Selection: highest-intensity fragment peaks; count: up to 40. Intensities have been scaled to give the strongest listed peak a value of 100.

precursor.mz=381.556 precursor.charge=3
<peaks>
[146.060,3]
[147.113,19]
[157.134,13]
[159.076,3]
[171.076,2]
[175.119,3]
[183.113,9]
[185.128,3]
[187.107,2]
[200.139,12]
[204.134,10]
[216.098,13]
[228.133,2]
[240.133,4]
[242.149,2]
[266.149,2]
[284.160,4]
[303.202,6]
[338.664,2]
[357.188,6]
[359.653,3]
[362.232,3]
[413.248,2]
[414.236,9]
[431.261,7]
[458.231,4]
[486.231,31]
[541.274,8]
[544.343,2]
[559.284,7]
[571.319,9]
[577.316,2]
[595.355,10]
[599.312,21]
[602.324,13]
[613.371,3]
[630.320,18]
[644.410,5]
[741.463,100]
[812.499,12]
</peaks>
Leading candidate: RAEELIQVGK (confident)
Calculated mass: 1141.6455 Da
Cleavages seen: 7 of 9
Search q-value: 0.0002
Protein: Eukaryotic translation initiation factor 3 subunit A (egl-45, P34339)
Location: 15-24
Protein's organism: Caenorhabditis elegans
Measured neutral mass: 1141.646 Da
Order not shown by the fragments: R1-E3
Peak identities:
147.113 y1
204.134 y2
303.202 y3
431.261 y4
544.343 y5
357.188 b3
486.231 b4
599.312 b5
187.107 y2-NH3
413.248 y4-H2O
414.236 y4-NH3
571.319 a5

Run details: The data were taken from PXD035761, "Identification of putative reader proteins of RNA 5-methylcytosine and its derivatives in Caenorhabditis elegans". Origin (species): Caenorhabditis elegans. Recorded for this sample: material: whole worm lysate, RNA bait pulldown; time: gravid adult; medium: NGM plates with E. coli HB101. Proteins were subjected to digestion with trypsin. The data come from Q Exactive. Peaks come from MaxQuant's processed lists, in which most multiply charged fragments are given as 1+.